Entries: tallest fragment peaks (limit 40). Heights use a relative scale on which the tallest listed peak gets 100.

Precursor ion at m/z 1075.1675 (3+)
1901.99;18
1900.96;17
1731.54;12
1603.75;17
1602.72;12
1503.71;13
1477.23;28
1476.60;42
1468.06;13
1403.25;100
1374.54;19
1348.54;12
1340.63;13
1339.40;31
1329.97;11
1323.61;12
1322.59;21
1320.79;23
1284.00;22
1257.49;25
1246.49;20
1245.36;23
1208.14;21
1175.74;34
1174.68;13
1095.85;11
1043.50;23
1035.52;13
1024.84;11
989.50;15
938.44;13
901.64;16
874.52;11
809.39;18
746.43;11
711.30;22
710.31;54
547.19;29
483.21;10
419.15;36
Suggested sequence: VAEDLESEGLMAEEVQAVQQQEVYGAM(+15.99)PR with an M+1 precursor (prob. 70%); else VAEDLESEGLMAEEVQ(+0.98)AVQQQEVYGAM(+15.99)PR (prob. 10%)
Assignments (top candidate): 419.15 y3+, 547.19 y5+, 710.31 y6+, 809.39 y7+, 938.44 y8+, 1322.59 y11+, 989.50 y17++, 1024.84 y18++, 1175.74 y21++, 1284.00 y23++, 1348.54 y24++, 1043.50 b10+, 1374.54 b13+, 1503.71 b14+, 1602.72 b15+, 901.64 b17++, 1900.96 b18+, 1257.49 b23++, 1476.60 b27++, 1603.75 y14-NH3+, 711.30 y6+ isotope, 1323.61 y11+ isotope, 1901.99 b18+ isotope

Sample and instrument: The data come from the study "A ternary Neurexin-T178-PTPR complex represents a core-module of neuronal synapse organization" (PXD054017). The study covers Mus musculus and Rattus norvegicus. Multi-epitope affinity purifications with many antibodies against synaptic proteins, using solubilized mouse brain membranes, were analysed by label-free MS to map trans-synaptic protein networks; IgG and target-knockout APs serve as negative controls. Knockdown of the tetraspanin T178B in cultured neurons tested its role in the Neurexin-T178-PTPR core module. Digest: trypsin. Frag. method: CID. Fragment m/z values are accurate only to about 0.5.